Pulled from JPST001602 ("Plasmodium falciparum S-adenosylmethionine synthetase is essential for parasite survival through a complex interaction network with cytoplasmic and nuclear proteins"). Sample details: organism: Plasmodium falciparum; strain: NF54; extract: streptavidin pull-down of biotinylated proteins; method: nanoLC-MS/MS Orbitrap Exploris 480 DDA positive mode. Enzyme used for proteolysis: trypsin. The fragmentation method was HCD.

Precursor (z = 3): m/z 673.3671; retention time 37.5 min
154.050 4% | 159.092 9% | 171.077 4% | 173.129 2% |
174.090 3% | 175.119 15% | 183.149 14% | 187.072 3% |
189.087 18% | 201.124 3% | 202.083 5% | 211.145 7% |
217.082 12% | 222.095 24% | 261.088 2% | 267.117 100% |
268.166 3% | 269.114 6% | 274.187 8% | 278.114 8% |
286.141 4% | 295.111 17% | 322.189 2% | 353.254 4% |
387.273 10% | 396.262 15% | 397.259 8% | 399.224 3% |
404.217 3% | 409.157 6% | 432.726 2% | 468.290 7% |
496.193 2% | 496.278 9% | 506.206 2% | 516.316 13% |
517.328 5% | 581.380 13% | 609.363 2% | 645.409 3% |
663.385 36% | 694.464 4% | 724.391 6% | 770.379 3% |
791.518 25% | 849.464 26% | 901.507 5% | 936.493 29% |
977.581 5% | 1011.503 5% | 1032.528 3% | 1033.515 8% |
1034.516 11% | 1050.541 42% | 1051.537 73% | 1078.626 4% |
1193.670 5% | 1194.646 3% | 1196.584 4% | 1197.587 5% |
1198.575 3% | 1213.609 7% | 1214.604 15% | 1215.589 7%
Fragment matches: 397.259 = y3 | 468.290 = y4 | 581.380 = y5 | 694.464 = y6 | 791.518 = y7 | 396.262 = y7(2+) | 977.581 = y9 | 1078.626 = y10 | 1193.670 = y11 | 901.507 = y17(2+) | 217.082 = b2 | 936.493 = b18(2+) | 189.087 = a2 | 286.141 = a3 | 268.166 = int PLG | 322.189 = int IAH | 399.224 = int LGLD | 496.278 = int PLGLD | 609.363 = int PLGLDL | 645.409 = int PIIAHL
Sequences that fit:
- SEPLGLDLDTGEPIIAHLK - 0.99
Modified residues: none | Calculated mass: 2017.0732 Da | Precursor mass error: +3.1 ppm | Matched intensity: 25% | Bonds covered: 10 of 18 | Order not fixed by the main ion series: S1-E2, P3-L8, G11-E12, H17-L18